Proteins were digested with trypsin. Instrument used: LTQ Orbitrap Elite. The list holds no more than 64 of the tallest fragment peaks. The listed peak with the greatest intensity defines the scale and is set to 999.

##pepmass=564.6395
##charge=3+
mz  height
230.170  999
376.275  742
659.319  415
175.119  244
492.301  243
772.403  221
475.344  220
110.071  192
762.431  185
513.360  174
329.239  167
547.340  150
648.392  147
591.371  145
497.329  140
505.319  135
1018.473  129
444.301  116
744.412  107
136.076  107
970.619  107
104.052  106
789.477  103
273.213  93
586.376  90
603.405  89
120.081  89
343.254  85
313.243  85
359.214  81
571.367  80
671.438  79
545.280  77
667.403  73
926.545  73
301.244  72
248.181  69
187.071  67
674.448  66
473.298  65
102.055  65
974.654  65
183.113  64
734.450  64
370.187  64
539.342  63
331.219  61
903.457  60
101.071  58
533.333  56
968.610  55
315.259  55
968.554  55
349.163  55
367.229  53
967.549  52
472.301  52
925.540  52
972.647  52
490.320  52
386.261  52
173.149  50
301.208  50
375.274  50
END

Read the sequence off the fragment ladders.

The neutral mass calculated from the precursor m/z 564.6395 and charge 3+ is 1690.897 Da.

y-ion series, C-terminus onward, starting at 19.018 (water plus a proton):
y1 376.275: +357.257 = K(+229.16)
y2 475.344: +99.069 = V
y3 603.405: +128.061 = Q
y4 674.448: +71.043 = A
y5 789.477: +115.029 = D
The last y ion falls 902.43 short of MH+, which corresponds to an open gap

b ladder as read from the N-terminus, with a proton (1.007) as the base:
b? 545.280: +544.273 = a gap consistent with E + W, after taking off the terminal +229.16
b? 659.319: +114.039 = N
b? 772.403: +113.084 = L/I
b? 903.457: +131.054 = M
b? 1018.473: +115.016 = D

These singly charged ions give only part of the sequence: {544.273}NLMDAQVK[TMT6plex]. Any L could be I.

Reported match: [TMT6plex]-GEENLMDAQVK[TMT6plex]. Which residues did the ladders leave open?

544.273 = [TMT6plex]-GEE (calculated 544.270)
Whole peptide: calculated 1690.897 Da, measured 1690.897.

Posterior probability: 99%
Identified fragments: 376.275 (y(1)), 475.344 (y(2)), 603.405 (y(3)), 674.448 (y(4)), 789.477 (y(5)), 545.280 (b(3)), 659.319 (b(4)), 772.403 (b(5)), 903.457 (b(6)), 1018.473 (b(7)), 586.376 (y(3)-NH3), 744.412 (a(5)), 101.071 (imm Q), 102.055 (imm E), 104.052 (imm M), 230.170 (cleaved tag)